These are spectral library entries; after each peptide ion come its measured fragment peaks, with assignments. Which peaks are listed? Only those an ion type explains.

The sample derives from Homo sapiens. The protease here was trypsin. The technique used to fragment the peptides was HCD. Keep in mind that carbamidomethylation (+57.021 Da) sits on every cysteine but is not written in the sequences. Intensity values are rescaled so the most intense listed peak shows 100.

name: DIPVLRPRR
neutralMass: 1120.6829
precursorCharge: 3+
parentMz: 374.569
masses: [112.088,157.109,158.093,169.134,175.120,197.129,201.124,229.119,254.163,270.193,298.532,310.214,340.722,349.234,390.256,398.768,411.246,428.276,438.783,447.295,466.316,680.434,719.470]
heights: [3,7,2,16,34,6,100,4,1,1,35,2,6,9,10,13,2,3,39,46,6,1,10]
assignment: ["imm(R-NH3)","y1-H2O+","y1-NH3+","int. PV-CO","y1+","int. PV","a2+","b2+","int. RP","int. LR","y7+++","int. IPV","y5-NH3++","y5++","y6-NH3++","y6++","y3-NH3+","y3+","y7-NH3++","y7++","int. PVLR","y5-NH3+","int. PVLRPR"]
How sure: confident, 99%

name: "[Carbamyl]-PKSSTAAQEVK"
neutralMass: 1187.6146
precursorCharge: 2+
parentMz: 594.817
masses: [129.103,130.087,147.113,246.183,252.135,269.161,339.166,356.195,357.212,375.225,503.282,574.318,615.313,645.358,746.405,833.449,902.455,920.471,943.450,1048.563]
heights: [100,16,29,33,15,36,4,5,5,6,4,5,12,12,5,20,12,95,6,4]
assignment: ["y1-H2O+","y1-NH3+","y1+","y2+","b2-NH3+","b2+","b3-NH3+","b3+","y3-H2O+","y3+","y4+","y5+","b6+","y6+","y7+","y8+","y9-H2O+","y9+","b9+","y10+"]
How sure: confident, 99%

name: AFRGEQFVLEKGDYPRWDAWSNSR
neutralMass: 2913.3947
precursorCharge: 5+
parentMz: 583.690
masses: [120.081,136.076,159.092,175.119,191.118,219.149,247.145,262.151,345.172,376.194,418.706,463.226,533.284,543.271,561.277,579.942,637.805,649.310,660.651,689.337,693.675,719.337,732.362,742.696,756.040,808.410,836.408,869.407,933.930,935.466,990.472]
heights: [72,17,67,11,11,15,10,12,11,34,10,100,9,14,32,28,20,16,54,66,50,47,28,32,19,14,42,46,35,20,21]
assignment: ["imm(F)","imm(Y)","imm(W)","y1+","a2+","int. FV-CO","int. FV","y2+","b6++","y3+","b7++","y4+","a5+","b5-H2O+","b5+","y14+++","y10++","y5+","y16+++","b6+","y17+++","y11++","b18+++","y18+++","b19+++","a7+","b7+","y14++","y15++","b8+","y16++"]
How sure: confident, 99%